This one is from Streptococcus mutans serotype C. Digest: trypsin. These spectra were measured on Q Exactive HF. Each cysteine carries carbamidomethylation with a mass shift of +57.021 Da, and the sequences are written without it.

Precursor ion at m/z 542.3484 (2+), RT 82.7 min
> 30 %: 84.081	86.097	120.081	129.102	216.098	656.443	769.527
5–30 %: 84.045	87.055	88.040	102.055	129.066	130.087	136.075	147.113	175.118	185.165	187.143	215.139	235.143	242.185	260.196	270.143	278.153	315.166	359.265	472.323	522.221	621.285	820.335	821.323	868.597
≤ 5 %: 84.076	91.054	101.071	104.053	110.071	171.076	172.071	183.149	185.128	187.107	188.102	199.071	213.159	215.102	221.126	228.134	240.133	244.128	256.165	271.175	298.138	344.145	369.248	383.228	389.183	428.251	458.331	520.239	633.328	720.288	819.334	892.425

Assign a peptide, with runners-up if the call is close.
TNVLIAAIIR
Estimated probability: 0.99

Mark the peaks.
Imm-L/I = 86.097; Imm-N = 87.055; y1 = 175.118; int. IA = 185.128; int. VL-CO = 185.165; a2 = 188.102; b2-NH3 = 199.071; int. VL = 213.159; b2 = 216.098; int. IAA = 256.165; y2-NH3 = 271.175; b3-NH3 = 298.138; b3 = 315.166; int. LIAA = 369.248; b4 = 428.251; y4 = 472.323; y6 = 656.443; y7 = 769.527; y8 = 868.597

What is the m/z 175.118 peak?
Ion: y1. m/z: 175.118. Corresponds to the last residue (R), charge 1+.